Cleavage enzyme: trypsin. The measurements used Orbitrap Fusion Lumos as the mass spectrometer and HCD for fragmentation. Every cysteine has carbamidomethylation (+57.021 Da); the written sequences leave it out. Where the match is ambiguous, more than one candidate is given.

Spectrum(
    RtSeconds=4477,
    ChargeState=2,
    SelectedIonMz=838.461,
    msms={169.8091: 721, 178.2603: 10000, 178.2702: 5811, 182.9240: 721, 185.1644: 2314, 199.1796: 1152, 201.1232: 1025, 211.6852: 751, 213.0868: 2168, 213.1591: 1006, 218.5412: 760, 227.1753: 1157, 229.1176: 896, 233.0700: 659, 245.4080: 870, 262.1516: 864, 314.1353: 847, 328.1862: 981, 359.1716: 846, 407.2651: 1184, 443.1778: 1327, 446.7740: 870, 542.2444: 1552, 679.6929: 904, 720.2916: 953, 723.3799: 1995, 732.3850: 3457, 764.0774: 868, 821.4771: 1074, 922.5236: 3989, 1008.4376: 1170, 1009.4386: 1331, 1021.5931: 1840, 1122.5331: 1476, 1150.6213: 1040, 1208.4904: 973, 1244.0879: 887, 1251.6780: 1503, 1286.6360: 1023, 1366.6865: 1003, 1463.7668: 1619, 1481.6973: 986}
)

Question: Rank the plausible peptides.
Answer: VLPDTEVTSDLVFLK, probability 0.99

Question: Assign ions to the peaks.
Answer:
922.52: y8
732.39: y13++
185.16: a2
723.38: y13-H2O++
1021.59: y9
1463.77: y13
542.24: PDTEV internal
1251.68: y11
443.18: PDTE internal
407.27: y3
821.48: y7
1150.62: y10
213.16: b2
328.19: DLV internal
314.14: PDT internal

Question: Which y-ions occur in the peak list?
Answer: y3, y7, y8, y9, y10, y11 and y13.

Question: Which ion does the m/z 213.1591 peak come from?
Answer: The signal at m/z 213.1591 is annotated b2: the first 2 residues (VL), charge 1+.

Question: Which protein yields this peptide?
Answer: Neogenin (NEO1, A0A096NMN2, Papio anubis), residues 239 to 253.

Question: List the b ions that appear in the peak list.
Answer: b2.